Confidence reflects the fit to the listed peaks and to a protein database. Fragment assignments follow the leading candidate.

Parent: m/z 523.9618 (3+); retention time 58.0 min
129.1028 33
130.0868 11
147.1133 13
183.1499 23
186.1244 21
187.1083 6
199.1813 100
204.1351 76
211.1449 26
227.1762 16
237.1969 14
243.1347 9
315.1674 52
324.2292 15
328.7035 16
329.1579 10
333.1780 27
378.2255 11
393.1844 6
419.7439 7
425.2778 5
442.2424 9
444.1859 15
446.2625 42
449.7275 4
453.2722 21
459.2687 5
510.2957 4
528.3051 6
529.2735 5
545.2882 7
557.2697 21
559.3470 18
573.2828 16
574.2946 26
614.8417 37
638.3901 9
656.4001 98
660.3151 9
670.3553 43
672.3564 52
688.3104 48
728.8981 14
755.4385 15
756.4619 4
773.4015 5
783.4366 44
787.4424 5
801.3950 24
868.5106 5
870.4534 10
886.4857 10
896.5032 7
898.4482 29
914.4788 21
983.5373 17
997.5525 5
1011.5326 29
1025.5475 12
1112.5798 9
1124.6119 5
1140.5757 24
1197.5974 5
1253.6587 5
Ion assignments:
129.1028,y1-H2O
130.0868,y1-NH3
147.1133,y1
183.1499,int(PL-CO)
186.1244,y2-H2O
187.1083,y2-NH3
199.1813,a2
204.1351,y2
211.1449,int(PL)
227.1762,b2
243.1347,int(LE)
315.1674,y3-H2O
324.2292,int(PLL)
328.7035,y6 2+
329.1579,int(DGR)
333.1780,y3
442.2424,int(IDGR)
444.1859,int(DGRD)
446.2625,y4
453.2722,int(PLLE)
510.2957,int(PLLEG)
559.3470,y5
614.8417,y11 2+
638.3901,y6-H2O
656.4001,y6
670.3553,b6
672.3564,y12 2+
728.8981,y13 2+
755.4385,a7
783.4366,b7
787.4424,y7
886.4857,a8
914.4788,b8
983.5373,a9
1011.5326,b9
1124.6119,b10
Suggested sequence: IIDGRDLMPLLEGK
Probability correct: 99%
PTMs: none; Elemental formula: C69H120N18O21S; Monoisotopic mass: 1568.8596 Da; Intensity explained: 74%; Observed mass: 1568.864 Da; Residues whose order the peaks leave open: G4-D6

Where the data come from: Organism(s): Homo sapiens. Proteolytic enzyme: trypsin. Peptide fragmentation: HCD.